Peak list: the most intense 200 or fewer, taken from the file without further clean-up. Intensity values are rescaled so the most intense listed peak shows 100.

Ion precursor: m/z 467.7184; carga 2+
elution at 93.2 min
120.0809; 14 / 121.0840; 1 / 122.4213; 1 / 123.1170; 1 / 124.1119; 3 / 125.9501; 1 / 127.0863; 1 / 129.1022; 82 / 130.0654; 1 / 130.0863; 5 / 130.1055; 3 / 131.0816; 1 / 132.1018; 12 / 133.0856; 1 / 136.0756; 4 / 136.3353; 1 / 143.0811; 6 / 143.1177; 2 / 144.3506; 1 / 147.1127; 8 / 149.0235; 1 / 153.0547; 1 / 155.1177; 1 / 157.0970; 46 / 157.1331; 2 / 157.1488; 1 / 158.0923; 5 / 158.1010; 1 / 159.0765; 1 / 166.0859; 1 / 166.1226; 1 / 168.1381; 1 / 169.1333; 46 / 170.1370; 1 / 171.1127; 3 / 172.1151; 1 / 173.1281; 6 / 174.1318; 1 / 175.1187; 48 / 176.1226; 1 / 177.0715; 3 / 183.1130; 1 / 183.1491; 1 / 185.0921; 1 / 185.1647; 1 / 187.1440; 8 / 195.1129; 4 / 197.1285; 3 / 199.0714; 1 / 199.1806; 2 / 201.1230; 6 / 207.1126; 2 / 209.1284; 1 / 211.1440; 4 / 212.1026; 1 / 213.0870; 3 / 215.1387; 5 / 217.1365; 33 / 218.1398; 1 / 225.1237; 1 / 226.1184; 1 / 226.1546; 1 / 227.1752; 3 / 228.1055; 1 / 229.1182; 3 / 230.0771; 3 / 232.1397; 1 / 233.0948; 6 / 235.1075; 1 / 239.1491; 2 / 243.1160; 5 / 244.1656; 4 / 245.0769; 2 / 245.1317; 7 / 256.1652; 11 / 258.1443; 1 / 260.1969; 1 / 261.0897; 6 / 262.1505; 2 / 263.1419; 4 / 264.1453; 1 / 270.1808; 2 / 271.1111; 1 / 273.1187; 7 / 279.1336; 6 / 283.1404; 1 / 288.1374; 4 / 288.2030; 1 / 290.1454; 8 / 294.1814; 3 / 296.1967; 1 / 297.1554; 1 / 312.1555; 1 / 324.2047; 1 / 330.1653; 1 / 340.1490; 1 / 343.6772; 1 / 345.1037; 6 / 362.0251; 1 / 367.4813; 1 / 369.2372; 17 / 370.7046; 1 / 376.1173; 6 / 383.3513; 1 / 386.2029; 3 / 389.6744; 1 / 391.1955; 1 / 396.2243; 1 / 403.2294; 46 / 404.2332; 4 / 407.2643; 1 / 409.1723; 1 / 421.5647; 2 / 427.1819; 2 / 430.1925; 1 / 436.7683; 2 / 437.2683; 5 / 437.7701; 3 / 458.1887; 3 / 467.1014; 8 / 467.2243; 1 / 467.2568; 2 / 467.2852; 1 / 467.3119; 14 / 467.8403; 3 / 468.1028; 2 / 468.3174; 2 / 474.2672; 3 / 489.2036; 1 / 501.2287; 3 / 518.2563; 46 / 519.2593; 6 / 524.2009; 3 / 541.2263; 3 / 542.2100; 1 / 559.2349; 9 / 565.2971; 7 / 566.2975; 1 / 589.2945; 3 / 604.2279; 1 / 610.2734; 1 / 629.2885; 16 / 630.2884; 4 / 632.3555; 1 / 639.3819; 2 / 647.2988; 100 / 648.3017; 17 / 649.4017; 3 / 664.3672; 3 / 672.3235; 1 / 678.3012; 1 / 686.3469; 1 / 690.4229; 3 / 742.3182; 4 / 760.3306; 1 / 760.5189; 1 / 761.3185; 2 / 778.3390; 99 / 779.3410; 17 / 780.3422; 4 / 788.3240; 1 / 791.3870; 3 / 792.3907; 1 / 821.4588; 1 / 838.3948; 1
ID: [Carbamyl]-LMEDLDR
Posterior probability: 0.90
PTMs: carbamylation on the N-terminus; Molecular formula: C37H63N11O15S; Calculated monoisotopic mass: 933.4226 Da; Intensity explained: 59%; Bonds covered: 6 of 6; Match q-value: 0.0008; Taxon: Homo sapiens; Measured neutral mass: 933.422 Da; Order taken from the database: none
Peaks accounted for:
ion	m/z
y1	175.1187
y2	290.1454
y3	403.2294
y4	518.2563
y5	647.2988
y6	778.3390
y6^2	389.6744
b1	157.0970
b2	288.1374
y1-NH3	158.0923
y2-NH3	273.1187
y3-NH3	386.2029
y4-NH3	501.2287
y5-H2O	629.2885
y6-NH3	761.3185
a1	129.1022
internal DL-CO	201.1230
internal DL	229.1182
internal ME-CO	233.0948
internal ED	245.0769
internal ME	261.0897
internal MED	376.1173
internal MEDL	489.2036
a1+i	130.1055
y1+i	176.1226
y3+i	404.2332
y4+i	519.2593
y5-H2O+i	630.2884
y5+i	648.3017
y6+i	779.3410
y6+2i	780.3422

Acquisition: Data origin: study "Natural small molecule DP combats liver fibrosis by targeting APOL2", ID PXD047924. Species: Homo sapiens. Experimental condition: strain: LX-2; material: hepatic stellate cells (live-cell labeling); comparison: 20 µM DP-PT probe versus 20 µM DP-PT probe plus 100 µM DP. Proteins were digested with trypsin. Run on Q Exactive, fragmented with HCD.